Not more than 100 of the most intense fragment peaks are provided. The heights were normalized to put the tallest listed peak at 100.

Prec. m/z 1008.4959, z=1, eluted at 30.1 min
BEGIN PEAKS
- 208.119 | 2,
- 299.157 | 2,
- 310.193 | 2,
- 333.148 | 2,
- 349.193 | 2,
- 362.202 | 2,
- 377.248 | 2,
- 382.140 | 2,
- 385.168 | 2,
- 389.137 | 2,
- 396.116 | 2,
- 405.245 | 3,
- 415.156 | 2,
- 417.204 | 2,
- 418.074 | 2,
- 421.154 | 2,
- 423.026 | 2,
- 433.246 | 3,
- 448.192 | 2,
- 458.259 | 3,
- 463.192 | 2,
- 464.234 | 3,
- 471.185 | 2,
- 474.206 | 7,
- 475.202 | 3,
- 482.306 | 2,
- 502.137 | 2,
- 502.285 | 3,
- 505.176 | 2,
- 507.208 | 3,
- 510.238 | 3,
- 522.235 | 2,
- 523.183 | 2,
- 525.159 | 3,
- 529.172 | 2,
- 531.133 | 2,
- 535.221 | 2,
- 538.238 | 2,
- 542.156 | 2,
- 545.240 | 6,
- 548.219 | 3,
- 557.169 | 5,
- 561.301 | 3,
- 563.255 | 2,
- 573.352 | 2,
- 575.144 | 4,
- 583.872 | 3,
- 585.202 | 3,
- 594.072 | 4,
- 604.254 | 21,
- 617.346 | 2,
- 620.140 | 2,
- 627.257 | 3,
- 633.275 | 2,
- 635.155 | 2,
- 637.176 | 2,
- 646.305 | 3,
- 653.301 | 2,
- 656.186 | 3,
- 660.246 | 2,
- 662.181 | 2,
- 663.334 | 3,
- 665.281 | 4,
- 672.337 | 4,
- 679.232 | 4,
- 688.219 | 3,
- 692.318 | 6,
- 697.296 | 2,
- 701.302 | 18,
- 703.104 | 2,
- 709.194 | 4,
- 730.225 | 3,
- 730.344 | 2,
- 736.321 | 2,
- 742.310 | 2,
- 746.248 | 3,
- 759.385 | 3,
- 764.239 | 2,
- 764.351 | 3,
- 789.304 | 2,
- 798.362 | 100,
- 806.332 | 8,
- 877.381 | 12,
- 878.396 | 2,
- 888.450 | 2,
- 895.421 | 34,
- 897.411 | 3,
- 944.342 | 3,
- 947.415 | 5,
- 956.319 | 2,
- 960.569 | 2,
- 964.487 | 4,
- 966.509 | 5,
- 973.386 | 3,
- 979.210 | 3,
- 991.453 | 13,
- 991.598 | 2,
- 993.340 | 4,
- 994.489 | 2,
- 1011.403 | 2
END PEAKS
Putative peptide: IPPPPPEDF
Confidence: probable, 95%
Alternatives: none close
Modifications: none; Formula: C49H69N9O14; Error: -7.7 ppm; Share of listed intensity explained: 47%; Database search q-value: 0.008; Residues whose order the peaks leave open: P6-F9
Fragment annotation: a4 377.248 | b4 405.245 | b5 502.285 | y4 507.208 | y5 604.254 | internal-PPPPED 633.275 | y6 701.302 | y7 798.362 | y8-H2O 877.381 | y8-H2O M+1 878.396 | y8 895.421 | p-NH3 991.453

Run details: Biological source: Homo sapiens. No enzymatic digestion preceded the measurement of these peptides. Instrument used: Bruker Daltonics timsTOF series.